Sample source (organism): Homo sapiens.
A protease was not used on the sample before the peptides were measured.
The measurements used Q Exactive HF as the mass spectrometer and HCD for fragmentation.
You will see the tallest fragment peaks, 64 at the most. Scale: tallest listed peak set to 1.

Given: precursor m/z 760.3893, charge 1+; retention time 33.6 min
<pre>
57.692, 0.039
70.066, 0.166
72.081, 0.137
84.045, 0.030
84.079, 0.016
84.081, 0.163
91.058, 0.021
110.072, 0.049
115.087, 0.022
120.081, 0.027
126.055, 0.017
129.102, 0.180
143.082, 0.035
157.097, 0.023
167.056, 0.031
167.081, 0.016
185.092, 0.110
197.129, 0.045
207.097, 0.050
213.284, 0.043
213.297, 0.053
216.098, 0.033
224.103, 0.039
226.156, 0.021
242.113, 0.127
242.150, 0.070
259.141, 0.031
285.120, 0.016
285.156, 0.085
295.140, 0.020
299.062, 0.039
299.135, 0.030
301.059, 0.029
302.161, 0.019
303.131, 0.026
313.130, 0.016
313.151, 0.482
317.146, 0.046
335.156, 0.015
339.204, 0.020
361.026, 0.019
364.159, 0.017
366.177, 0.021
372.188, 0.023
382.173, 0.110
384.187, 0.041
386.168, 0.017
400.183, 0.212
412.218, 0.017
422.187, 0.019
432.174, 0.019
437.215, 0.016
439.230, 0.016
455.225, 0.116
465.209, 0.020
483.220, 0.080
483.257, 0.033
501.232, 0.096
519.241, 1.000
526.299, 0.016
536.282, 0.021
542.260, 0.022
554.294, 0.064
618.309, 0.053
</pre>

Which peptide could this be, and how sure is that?
AAVPSGAST 0.99

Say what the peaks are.
m/z 207.097: y2
m/z 335.156: y4
m/z 422.187: y5
m/z 519.241: y6
m/z 618.309: y7
m/z 143.082: b2
m/z 242.150: b3
m/z 339.204: b4
m/z 483.257: b6
m/z 554.294: b7
m/z 317.146: y4-H2O
m/z 501.232: y6-H2O
m/z 536.282: b7-H2O
m/z 115.087: a2
m/z 526.299: a7
m/z 157.097: PS-CO internal
m/z 167.081: PS-H2O internal
m/z 185.092: PS internal
m/z 197.129: VP internal
m/z 216.098: SGA internal
m/z 224.103: PSG-H2O internal
m/z 242.113: PSG internal
m/z 303.131: SGAS internal
m/z 313.151: PSGA internal
m/z 400.183: PSGAS internal
m/z 70.066: immonium P
m/z 72.081: immonium V

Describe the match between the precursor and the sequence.
The calculated m/z equals 760.3836; accordingly, the error equals +7.5 ppm.